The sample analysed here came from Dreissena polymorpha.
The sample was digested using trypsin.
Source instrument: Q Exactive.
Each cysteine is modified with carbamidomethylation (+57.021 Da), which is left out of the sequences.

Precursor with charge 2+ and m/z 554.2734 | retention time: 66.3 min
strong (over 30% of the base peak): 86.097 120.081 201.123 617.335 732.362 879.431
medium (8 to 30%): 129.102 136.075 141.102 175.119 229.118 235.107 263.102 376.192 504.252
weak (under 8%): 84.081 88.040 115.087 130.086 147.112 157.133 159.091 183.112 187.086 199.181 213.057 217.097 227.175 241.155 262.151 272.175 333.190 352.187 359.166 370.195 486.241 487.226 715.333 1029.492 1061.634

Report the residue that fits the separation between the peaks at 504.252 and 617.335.
Observed difference: 113.083. Matching residue: leucine or isoleucine (L/I). Residue mass: 113.084.

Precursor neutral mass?
Evaluating 2 × (m/z − 1.00728) gives 1106.532 Da.

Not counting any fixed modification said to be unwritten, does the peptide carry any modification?
No reportable modification.

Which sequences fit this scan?
DLFDLQNSR
Match probability: 0.99

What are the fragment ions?
86.097	imm(L/I)
88.040	a1
120.081	imm(F)
175.119	y1
201.123	a2
229.118	b2
235.107	int. FD-CO
262.151	y2
263.102	int. FD
359.166	y3-NH3
486.241	y4-H2O
487.226	y4-NH3
504.252	y4
617.335	y5
715.333	b6-NH3
732.362	b6
879.431	y7

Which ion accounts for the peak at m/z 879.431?
The m/z 879.431 peak is y7, meaning the last 7 residues (FDLQNSR), charge 1+.

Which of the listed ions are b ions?
b2 and b6.